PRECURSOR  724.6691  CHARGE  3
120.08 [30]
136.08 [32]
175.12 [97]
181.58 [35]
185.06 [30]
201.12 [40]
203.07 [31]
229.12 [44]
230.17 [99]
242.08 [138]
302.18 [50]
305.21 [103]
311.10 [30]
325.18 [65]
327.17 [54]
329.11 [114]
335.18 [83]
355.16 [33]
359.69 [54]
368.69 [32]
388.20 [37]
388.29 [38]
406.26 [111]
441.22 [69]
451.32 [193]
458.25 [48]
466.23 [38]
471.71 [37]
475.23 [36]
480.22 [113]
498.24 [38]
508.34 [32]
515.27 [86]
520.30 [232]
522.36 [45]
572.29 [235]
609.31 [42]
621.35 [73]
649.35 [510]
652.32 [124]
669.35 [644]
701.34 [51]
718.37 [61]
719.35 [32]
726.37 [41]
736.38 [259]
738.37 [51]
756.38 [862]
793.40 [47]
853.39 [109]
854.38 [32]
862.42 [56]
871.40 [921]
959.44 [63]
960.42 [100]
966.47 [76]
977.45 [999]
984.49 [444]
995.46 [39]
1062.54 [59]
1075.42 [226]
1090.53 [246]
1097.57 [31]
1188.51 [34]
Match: [TMTpro]-TNESGS[Phospho]DLLDSPGGPWR, confident, 99%
PTMs: a TMTpro tag on the N-terminus and phosphorylation on S6
Elemental formula: C83[13C]7H140N23[15N]2O35P
Monoisotopic mass: 2170.9857 Da
Mass error: -0.1 ppm
Matched intensity: 80%
Bonds covered: 14 of 16
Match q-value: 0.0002
Organism: Mus musculus
Fragment matches: {"175.12": "y1", "458.25": "y3", "515.27": "y4", "572.29": "y5", "669.35": "y6", "335.18": "y6^2", "756.38": "y7", "871.40": "y8", "984.49": "y9", "1097.57": "y10", "406.26": "b1", "520.30": "b2", "649.35": "b3", "736.38": "b4", "793.40": "b5", "1075.42": "b7", "1188.51": "b8", "441.22": "y3-17", "498.24": "y4-17", "652.32": "y6-17", "738.37": "y7-18", "853.39": "y8-18", "854.38": "y8-17", "966.47": "y9-18", "718.37": "b4-18", "719.35": "b4-17", "862.42": "b6-98", "977.45": "b7-98", "1090.53": "b8-98", "621.35": "a3", "185.06": "int DS-18", "201.12": "int DL-28", "203.07": "int DS", "229.12": "int DL", "305.21": "intact tag"}

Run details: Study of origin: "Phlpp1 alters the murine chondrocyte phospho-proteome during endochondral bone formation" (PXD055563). Organism(s): Mus musculus. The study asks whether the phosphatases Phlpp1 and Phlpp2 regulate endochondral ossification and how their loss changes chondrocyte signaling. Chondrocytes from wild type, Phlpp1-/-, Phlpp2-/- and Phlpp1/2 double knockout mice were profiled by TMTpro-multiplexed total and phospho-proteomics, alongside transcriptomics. For digestion, trypsin was used. Instrument = Orbitrap Fusion Lumos.